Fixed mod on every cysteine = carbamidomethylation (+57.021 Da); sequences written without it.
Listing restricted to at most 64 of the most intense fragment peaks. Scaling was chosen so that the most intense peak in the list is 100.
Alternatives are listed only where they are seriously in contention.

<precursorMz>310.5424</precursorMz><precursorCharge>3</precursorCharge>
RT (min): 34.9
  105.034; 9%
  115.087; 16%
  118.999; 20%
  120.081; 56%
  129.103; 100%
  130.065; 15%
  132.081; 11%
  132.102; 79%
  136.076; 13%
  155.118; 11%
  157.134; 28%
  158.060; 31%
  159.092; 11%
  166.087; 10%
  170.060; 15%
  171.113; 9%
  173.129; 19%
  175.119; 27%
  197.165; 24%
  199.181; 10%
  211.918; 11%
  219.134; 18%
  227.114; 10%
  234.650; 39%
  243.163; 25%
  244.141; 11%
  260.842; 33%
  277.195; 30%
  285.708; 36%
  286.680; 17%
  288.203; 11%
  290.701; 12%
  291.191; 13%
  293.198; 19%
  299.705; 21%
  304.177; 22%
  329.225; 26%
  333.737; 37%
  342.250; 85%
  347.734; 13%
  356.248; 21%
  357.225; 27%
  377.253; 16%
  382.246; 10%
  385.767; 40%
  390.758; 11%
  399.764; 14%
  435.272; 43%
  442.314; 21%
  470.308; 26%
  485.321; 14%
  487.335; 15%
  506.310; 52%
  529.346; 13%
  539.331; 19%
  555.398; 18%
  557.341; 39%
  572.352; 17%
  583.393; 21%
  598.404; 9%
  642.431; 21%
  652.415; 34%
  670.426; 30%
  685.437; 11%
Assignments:
132.102  y1
219.134  y2
485.321  b4
243.163  b4^2
598.404  b5
299.705  b5^2
356.248  b6^2
399.764  b7^2
583.393  y5-H2O
670.426  y6-H2O
234.650  b4-NH3^2
290.701  b5-H2O^2
291.191  b5-NH3^2
347.734  b6-NH3^2
390.758  b7-H2O^2
357.225  int. LSR
470.308  int. LSRI
Peptide: KLSRILSL
ID confidence: 95%
Calculated mass: 928.6070 Da
Precursor error: -1.7 ppm
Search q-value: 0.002
Measured neutral mass: 928.605 Da
Residues the ladder does not order: K1-R4

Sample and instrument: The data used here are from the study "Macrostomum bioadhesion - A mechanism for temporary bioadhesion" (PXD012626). Organism of origin: Macrostomum lignano. Experimental condition: strain: DV1; material: tail tissue; extract: deglycosylated. Peptides were generated by digestion with Lys-N. For these measurements the instrument was Q Exactive and fragmentation was done by HCD.